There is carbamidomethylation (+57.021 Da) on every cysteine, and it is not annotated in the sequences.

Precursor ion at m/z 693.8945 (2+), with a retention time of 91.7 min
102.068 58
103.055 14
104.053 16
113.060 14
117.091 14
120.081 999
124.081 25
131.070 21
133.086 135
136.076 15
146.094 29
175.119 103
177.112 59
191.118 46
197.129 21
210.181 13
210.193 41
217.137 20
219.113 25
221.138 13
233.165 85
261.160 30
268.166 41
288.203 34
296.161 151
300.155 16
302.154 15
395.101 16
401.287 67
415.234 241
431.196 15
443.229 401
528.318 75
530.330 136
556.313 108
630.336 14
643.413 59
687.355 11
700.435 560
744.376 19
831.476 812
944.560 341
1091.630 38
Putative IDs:
1. [Gln->pyro-Glu]-QLAFIMGIELLR	0.99
Formula: C65H107N15O16S
Mass error: +0.3 ppm
Intensity explained: 90%
Bonds covered: 9 of 11
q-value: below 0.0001
Neutral mass: 1385.774 Da
Order not shown by the fragments: Q1-A3
Identified fragments: 104.053 -> immonium M, 120.081 -> immonium F, 175.119 -> y1, 191.118 -> int. AF-28, 197.129 -> a2, 219.113 -> int. AF, 233.165 -> int. FI-28, 261.160 -> int. FI, 268.166 -> a3, 288.203 -> y2, 296.161 -> b3, 300.155 -> int. GIE, 302.154 -> int. IMG, 401.287 -> y3, 415.234 -> a4, 431.196 -> int. MGIE, 443.229 -> b4, 528.318 -> a5, 530.330 -> y4, 556.313 -> b5, 643.413 -> y5, 687.355 -> b6, 700.435 -> y6, 744.376 -> b7, 831.476 -> y7, 944.560 -> y8, 1091.630 -> y9

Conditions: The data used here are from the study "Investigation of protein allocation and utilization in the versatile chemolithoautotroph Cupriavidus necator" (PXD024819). This sample is of Cupriavidus necator H16 origin. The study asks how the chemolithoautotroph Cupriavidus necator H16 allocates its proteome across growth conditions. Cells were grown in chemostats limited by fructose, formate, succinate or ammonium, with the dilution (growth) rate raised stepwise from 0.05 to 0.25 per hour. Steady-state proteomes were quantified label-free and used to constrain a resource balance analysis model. Sample details: strain: H16 (DSM 428); genome: GCA_000009285.2; material: whole cells; setting: chemostat steady state; medium: minimal medium, ammonium limitation (fructose carbon source); dilution rate: 0.25 per hour. The proteins underwent trypsin digestion. Instrument: Q Exactive HF (fragmentation by HCD).